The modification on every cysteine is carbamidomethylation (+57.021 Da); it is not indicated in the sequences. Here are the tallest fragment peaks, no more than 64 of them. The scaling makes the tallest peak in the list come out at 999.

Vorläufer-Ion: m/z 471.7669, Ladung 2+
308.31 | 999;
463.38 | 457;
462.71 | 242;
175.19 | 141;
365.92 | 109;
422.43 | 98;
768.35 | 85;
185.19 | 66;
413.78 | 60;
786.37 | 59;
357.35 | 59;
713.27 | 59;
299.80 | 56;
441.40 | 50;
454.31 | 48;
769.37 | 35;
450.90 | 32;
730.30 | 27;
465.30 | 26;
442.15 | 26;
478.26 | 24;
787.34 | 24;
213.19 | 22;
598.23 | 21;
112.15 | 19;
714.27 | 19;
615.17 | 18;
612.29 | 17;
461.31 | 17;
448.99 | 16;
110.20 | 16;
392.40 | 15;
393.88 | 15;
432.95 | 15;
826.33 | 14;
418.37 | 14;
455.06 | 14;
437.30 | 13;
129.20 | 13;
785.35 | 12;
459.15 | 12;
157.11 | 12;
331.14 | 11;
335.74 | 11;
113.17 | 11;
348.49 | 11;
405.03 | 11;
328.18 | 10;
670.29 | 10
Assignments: [(175.19, "y1"), (478.26, "y3"), (308.31, "y4²⁺"), (730.30, "y5"), (365.92, "y5²⁺"), (422.43, "y6²⁺"), (213.19, "b2"), (465.30, "b4"), (768.35, "b6"), (598.23, "y4-NH3"), (713.27, "y5-NH3"), (185.19, "a2"), (462.71, "parent-H2O²⁺"), (714.27, "y5-NH3+i"), (769.37, "b6+i")]
Likeliest peptide: VLDHFRR [0.99]
Modified residues: none | Theoretical neutral mass: 941.5195 Da | Bond coverage: 5 of 6

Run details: The peptides result from digestion with trypsin. For these spectra the fragmentation method was HCD. Fragment tolerance: 0.5 m/z.